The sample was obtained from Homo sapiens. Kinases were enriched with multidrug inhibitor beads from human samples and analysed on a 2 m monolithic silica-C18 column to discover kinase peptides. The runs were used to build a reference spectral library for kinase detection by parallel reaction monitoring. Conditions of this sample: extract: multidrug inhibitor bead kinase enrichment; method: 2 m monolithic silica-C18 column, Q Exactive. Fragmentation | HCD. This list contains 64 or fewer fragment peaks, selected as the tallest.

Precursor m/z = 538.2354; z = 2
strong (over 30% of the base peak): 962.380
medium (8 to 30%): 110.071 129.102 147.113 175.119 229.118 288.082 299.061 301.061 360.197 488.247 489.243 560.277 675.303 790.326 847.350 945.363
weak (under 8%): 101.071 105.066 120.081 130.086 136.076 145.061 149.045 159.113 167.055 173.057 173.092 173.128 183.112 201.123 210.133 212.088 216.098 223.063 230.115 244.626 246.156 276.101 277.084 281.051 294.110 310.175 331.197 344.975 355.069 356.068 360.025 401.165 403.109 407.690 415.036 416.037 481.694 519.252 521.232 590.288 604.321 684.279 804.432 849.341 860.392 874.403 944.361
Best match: IN(+0.98)GDDAENAR, probability 99%
Error: -1.4 ppm; Protein's organism: Homo sapiens; Neutral mass: 1074.456 Da
Fragment assignments: 145.061 (N(+0.98)G-CO internal), 173.057 (N(+0.98)G internal), 175.119 (y1), 201.123 (a2), 212.088 (b2-NH3), 229.118 (b2), 246.156 (y2), 288.082 (N(+0.98)GD internal), 360.197 (y3), 401.165 (b4), 403.109 (N(+0.98)GDD internal), 481.694 (y9²⁺), 489.243 (y4), 560.277 (y5), 675.303 (y6), 790.326 (y7), 847.350 (y8), 944.361 (y9-H2O), 945.363 (y9-NH3), 962.380 (y9)